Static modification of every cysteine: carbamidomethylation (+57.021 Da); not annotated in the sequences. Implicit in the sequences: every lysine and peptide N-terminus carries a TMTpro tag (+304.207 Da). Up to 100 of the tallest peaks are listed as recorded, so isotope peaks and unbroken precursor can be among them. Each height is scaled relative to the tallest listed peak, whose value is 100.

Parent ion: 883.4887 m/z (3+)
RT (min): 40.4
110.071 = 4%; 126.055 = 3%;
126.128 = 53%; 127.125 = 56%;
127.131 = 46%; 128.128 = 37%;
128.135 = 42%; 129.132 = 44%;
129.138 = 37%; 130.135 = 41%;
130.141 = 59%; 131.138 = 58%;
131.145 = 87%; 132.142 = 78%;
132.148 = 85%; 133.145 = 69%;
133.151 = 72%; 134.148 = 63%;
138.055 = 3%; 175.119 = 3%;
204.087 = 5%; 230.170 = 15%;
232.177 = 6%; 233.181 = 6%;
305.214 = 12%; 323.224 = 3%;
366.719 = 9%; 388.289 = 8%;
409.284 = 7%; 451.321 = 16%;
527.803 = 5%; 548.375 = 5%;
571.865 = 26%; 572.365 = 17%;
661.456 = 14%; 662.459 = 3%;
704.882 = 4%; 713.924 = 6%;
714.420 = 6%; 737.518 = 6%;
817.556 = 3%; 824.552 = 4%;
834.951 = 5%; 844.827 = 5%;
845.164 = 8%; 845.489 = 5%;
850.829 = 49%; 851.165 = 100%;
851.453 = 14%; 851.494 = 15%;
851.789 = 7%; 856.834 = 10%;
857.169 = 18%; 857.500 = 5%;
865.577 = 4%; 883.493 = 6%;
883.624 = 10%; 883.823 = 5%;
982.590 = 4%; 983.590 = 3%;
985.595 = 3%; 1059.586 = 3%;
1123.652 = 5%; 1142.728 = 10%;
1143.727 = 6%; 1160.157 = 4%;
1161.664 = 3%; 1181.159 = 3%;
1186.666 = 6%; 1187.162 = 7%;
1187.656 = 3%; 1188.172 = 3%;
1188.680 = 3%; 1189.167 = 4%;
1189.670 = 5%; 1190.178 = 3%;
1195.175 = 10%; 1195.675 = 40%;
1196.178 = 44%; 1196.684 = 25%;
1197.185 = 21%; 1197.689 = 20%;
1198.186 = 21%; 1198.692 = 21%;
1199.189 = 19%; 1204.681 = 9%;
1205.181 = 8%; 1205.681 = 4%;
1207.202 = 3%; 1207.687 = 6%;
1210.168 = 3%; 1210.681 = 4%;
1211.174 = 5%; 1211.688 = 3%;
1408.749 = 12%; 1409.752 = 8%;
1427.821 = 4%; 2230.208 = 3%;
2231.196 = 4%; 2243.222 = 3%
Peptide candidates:
#1 KQEESES[Phospho]PVERPLK [99%]
Chemical formula: C94[13C]21H194N23[15N]6O38P
Theoretical neutral mass: 2647.4404 Da
Share of listed intensity explained: 71%
Backbone bonds with an ion: 7 of 13
Protein match: SRSF protein kinase 1 (SRPK1, Q96SB4)
Taxon: Homo sapiens
Measured neutral mass: 2647.444 Da
Specificity: one end was not made by the enzyme
Order not shown by the fragments: S5-S7, P8-E10, P12-L13
Explained peaks: 126.128 is reporter ion, 127.125 is reporter ion, 127.131 is reporter ion, 128.128 is reporter ion, 128.135 is reporter ion, 129.132 is reporter ion, 129.138 is reporter ion, 130.135 is reporter ion, 130.141 is reporter ion, 131.138 is reporter ion, 131.145 is reporter ion, 132.142 is reporter ion, 132.148 is reporter ion, 133.145 is reporter ion, 133.151 is reporter ion, 134.148 is reporter ion, 305.214 is tag ion, 409.284 is y4^2, 451.321 is y1, 571.865 is y7^2, 572.365 is y7^2 M+1, 661.456 is y3, 662.459 is y3 M+1, 704.882 is b7-H3PO4^2, 714.420 is y10-H3PO4^2, 737.518 is b1, 817.556 is y4, 850.829 is p-H3PO4^3, 851.165 is p-H3PO4^3 M+1, 851.494 is p-H3PO4^3 M+2, 865.577 is b2, 883.493 is p^3, 883.823 is p^3 M+1, 1123.652 is b4, 1142.728 is y7, 1143.727 is y7 M+1, 1408.749 is b7-H3PO4, 1409.752 is b7-H3PO4 M+1, 1427.821 is y10-H3PO4

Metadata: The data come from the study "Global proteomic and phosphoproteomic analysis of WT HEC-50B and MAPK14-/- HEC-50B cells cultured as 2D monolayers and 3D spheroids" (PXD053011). The sample material stems from Homo sapiens. Experimental condition: strain: HEC-50B; material: cells; time: 12 days culture; extract: phosphopeptides (Fe-NTA enrichment); mixed conditions: wild type and MAPK14 knockout, 2D monolayer and 3D spheroid; fraction: 4. Peptides were produced with trypsin as the protease. Precursors were fragmented using HCD; instrument: Orbitrap Exploris 480.